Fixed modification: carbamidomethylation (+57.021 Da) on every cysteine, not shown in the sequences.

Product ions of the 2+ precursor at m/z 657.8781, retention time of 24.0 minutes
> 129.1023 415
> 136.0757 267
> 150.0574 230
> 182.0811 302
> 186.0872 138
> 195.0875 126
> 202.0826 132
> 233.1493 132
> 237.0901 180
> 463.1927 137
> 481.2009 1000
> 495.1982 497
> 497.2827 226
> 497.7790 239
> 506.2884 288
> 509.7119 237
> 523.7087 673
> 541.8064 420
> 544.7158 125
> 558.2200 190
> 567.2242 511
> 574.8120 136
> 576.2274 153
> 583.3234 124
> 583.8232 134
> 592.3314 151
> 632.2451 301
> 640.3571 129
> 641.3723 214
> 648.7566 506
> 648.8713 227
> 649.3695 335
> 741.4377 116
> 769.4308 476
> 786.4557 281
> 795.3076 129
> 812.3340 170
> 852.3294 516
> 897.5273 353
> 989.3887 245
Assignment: VQRASVGAKNATL (high)
Mods: none
Error: +0.1 ppm
Intensity explained: 31%
Bonds covered: 6 of 12
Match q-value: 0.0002
Protein: Splicing factor U2AF 65 kDa subunit (U2AF2, P26368)
Position in protein: 332-344
Observed mass: 1313.742 Da
Order not shown by the fragments: V1-V6, G7-A8
Ion assignments:
769.43	b8
541.81	b11^2+
897.53	b9
649.37	precursor-17^2+
506.29	b10^2+
497.78	b10-17^2+
648.87	precursor-18^2+
497.28	b10-18^2+
641.37	b6
592.33	b12^2+
583.82	b12-18^2+ M+1
233.15	y2
583.32	b12-18^2+
741.44	a8
Likely interfering peptide: GGMDRDYGHGSY, charge 2, m/z 657.76; its peaks: y1 182.08, y4 463.19, b6 632.25, b7 795.31, b8 852.33, b9 989.39

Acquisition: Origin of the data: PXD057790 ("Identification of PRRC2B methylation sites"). Species: Homo sapiens. The digestion used chymotrypsin. MS/MS on Q Exactive, fragmentation by HCD.